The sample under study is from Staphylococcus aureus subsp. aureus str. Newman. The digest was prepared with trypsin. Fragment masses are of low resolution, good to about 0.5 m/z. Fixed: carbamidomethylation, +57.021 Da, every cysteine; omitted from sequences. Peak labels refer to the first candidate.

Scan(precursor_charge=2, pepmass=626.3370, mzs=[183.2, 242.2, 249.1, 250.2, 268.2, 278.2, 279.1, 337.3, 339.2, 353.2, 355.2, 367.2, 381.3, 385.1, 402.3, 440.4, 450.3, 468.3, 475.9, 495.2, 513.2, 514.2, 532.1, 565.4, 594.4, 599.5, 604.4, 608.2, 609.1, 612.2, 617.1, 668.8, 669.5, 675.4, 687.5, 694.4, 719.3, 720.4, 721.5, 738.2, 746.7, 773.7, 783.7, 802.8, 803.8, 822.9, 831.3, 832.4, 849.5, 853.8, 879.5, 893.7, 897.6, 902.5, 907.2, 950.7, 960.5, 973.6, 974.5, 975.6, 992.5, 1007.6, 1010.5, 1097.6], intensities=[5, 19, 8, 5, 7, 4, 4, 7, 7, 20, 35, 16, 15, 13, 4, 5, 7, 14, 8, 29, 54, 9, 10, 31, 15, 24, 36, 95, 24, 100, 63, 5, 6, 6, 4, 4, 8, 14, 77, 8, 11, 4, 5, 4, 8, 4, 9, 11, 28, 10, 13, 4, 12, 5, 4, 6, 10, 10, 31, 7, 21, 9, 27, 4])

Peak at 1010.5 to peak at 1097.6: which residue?
A difference of 87.1 is observed; it matches serine (S), residue mass 87.0.

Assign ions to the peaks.
y2	242.2
y3-18	337.3
y3	355.2
b4-18	385.1
y4-18	450.3
y4	468.3
y9^2	475.9
b5-18	513.2
y5	565.4
b6-18	612.2
precursor-18^2	617.1
y7	721.5
y8-17	832.4
y8	849.5
b10-18	992.5
y10	1007.6
b10	1010.5
b11	1097.6

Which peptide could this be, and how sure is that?
EDGTQVGPIISK[+8.0142]
Estimated confidence: 0.99
Other candidates: none close

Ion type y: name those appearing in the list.
y2, y3, y4, y5, y7, y8, y9 and y10.

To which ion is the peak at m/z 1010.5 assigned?
The ion observed at m/z 1010.5 is b10. It represents the first 10 residues (EDGTQVGPII), charge 1+.